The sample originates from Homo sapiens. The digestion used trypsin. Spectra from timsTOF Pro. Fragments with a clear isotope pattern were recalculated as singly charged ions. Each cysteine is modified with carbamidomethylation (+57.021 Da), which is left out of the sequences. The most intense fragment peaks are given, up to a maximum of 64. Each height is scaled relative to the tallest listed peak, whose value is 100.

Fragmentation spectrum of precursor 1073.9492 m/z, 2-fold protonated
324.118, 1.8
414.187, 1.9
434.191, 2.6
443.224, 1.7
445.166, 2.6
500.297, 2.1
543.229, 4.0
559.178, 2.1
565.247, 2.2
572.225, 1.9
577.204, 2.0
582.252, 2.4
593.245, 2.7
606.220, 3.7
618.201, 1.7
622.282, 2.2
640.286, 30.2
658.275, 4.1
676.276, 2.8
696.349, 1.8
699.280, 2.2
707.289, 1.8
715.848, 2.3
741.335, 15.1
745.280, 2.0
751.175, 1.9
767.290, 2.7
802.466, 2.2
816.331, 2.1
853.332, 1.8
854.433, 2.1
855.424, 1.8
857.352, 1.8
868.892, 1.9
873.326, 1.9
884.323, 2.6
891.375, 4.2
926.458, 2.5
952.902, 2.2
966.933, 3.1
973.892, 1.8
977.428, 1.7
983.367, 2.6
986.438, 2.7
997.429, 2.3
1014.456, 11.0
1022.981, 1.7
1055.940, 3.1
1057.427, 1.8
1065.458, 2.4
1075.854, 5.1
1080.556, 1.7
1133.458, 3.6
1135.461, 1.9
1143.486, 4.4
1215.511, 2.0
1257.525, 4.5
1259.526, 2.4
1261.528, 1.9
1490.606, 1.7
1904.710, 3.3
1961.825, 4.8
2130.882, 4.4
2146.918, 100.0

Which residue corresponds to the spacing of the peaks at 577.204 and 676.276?
The match is valine (V): gap 99.072, residue mass 99.068.

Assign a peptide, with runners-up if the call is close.
GQSGSCVDVNECLTPGVCAH
Chance of being right: 99%

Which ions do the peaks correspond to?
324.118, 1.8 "?"
414.187, 1.9 "?"
434.191, 2.6 "?"
443.224, 1.7 "?"
445.166, 2.6 "?"
500.297, 2.1 "?"
543.229, 4.0 "y5"
559.178, 2.1 "?"
565.247, 2.2 "?"
572.225, 1.9 "?"
577.204, 2.0 "b6"
582.252, 2.4 "?"
593.245, 2.7 "?"
606.220, 3.7 "?"
618.201, 1.7 "?"
622.282, 2.2 "?"
640.286, 30.2 "y6"
658.275, 4.1 "?"
676.276, 2.8 "b7"
696.349, 1.8 "?"
699.280, 2.2 "?"
707.289, 1.8 "?"
715.848, 2.3 "?"
741.335, 15.1 "y7"
745.280, 2.0 "?"
751.175, 1.9 "?"
767.290, 2.7 "?"
802.466, 2.2 "?"
816.331, 2.1 "?"
853.332, 1.8 "?"
854.433, 2.1 "y8"
855.424, 1.8 "?"
857.352, 1.8 "y15-NH3^2+"
868.892, 1.9 "?"
873.326, 1.9 "b9-NH3"
884.323, 2.6 "?"
891.375, 4.2 "?"
926.458, 2.5 "?"
952.902, 2.2 "?"
966.933, 3.1 "?"
973.892, 1.8 "?"
977.428, 1.7 "?"
983.367, 2.6 "?"
986.438, 2.7 "?"
997.429, 2.3 "?"
1014.456, 11.0 "y9"
1022.981, 1.7 "?"
1055.940, 3.1 "?"
1057.427, 1.8 "?"
1065.458, 2.4 "p-NH3^2+"
1075.854, 5.1 "?"
1080.556, 1.7 "?"
1133.458, 3.6 "b11"
1135.461, 1.9 "?"
1143.486, 4.4 "y10"
1215.511, 2.0 "?"
1257.525, 4.5 "y11"
1259.526, 2.4 "?"
1261.528, 1.9 "?"
1490.606, 1.7 "b14-NH3"
1904.710, 3.3 "?"
1961.825, 4.8 "y18"
2130.882, 4.4 "?"
2146.918, 100.0 "?"